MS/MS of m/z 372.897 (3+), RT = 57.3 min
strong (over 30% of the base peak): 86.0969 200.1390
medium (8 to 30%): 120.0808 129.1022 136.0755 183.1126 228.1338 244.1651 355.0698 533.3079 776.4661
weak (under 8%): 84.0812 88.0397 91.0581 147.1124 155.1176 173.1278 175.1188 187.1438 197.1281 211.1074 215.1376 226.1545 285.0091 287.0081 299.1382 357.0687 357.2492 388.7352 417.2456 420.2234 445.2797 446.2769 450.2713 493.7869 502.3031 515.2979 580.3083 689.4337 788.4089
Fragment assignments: 147.1124 = y(1) +K | 244.1651 = y(2) +P | 357.2492 = y(3) +L | 689.4337 = y(6) +GFK | 776.4661 = y(7) +S | 388.7352 = y(7)^2+ | 445.2797 = y(8)^2+ +L | 502.3031 = y(9)^2+ +N | 228.1338 = b(2) +IN | 129.1022 = y(1)-H2O | 226.1545 = y(2)-H2O | 493.7869 = y(9)-NH3^2+ | 211.1074 = b(2)-NH3 | 200.1390 = a(2) | 420.2234 = internal SGFK | 446.2769 = internal GFKL | 84.0812 = immonium K-NH3 | 86.0969 = immonium L/I | 120.0808 = immonium F
Call: INLSGFKLPK
Reliability: 99%
Mods: none
Formula: C53H89N13O13
Monoisotopic mass: 1115.6703 Da
Share of listed intensity explained: 69%
Bond coverage: 7 of 9
Residues the ladder does not order: G5-K7

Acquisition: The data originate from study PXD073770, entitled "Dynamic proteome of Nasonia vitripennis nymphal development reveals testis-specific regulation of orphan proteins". The material is from Nasonia vitripennis. The enzyme used for digestion was trypsin. Instrument | Q Exactive HF.